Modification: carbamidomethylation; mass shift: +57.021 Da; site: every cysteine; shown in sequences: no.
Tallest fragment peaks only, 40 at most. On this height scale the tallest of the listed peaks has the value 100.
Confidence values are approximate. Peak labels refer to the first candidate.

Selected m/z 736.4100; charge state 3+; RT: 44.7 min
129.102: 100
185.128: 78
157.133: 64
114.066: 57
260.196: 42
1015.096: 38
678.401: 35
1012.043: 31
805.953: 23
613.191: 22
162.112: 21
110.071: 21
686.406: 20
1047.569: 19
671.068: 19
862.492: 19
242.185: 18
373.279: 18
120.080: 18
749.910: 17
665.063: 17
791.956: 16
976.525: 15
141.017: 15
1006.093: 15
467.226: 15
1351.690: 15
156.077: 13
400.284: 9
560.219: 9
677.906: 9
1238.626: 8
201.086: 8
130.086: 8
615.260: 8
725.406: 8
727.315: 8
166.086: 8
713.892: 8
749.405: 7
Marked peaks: 260.196 y2; 373.279 y3; 686.406 y6; 713.892 y13++; 749.405 y14++; 805.953 y15++; 862.492 y16++; 976.525 y18++; 1012.043 y19++; 1047.569 y20++; 185.128 b2; 242.185 y2-H2O; 467.226 b5-NH3; 157.133 a2
Rank 1: LAANNLLAGLRGEPMPSELKL
Estimated confidence: very high
Modified residues: none | Cleavages seen: 10 of 20 | Protein: Glyoxylate reductase/hydroxypyruvate reductase (GRHPR, Q9UBQ7) | Taxon: Homo sapiens | Measured neutral mass: 2206.208 Da | Order not fixed by the main ion series: G9-M15, P16-E18, K20-L21

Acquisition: The sample was obtained from Homo sapiens. Recorded for this sample: material: urine; clinical group: healthy; extract: endogenous peptide fraction (ultrafiltrate); fraction: fraction 7-9; method: LC-MS/MS, Q Exactive. Fragmentation | HCD.